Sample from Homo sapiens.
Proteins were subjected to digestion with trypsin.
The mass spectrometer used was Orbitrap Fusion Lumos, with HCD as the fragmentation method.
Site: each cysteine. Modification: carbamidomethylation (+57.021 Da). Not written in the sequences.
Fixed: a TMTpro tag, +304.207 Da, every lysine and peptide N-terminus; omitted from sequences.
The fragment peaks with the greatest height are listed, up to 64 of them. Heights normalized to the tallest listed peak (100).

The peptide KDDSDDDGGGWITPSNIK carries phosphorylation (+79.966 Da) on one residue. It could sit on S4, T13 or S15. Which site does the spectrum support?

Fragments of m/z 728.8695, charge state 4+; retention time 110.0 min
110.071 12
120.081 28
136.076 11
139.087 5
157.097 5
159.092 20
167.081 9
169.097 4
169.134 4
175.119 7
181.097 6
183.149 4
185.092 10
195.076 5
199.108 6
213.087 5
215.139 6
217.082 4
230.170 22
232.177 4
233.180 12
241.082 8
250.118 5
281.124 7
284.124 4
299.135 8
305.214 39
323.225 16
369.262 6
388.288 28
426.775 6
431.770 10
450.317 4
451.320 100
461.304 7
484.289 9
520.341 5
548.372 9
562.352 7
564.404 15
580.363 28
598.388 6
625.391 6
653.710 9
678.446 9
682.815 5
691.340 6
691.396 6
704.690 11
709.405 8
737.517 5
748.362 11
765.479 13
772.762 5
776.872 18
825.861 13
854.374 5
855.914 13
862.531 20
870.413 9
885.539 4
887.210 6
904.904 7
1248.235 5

Agreement with b(6)^2 at 682.815 and b(10)^2 at 825.861 is found for S4 but not for T13. Ion evidence (y(4) at 765.479, b(10)^2 at 825.861 and y(5) at 862.531) fits S4, not S15. Answer: S4 (KDDS(+79.97)DDDGGGWITPSNIK).

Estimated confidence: 99%
Ions assigned: 159.09 Imm-W, 281.12 internal-PSN-H2O, 299.14 internal-PSN, 305.21 whole tag, 369.26 b(1)^2, 426.78 b(2)^2, 431.77 y(5)^2, 451.32 y(1), 484.29 b(3)^2, 564.40 y(2), 678.45 y(3), 682.82 b(6)^2, 691.34 b(7)-H3PO4^2, 737.52 b(1), 748.36 b(9)-H3PO4^2, 765.48 y(4), 776.87 b(10)-H3PO4^2, 825.86 b(10)^2, 862.53 y(5)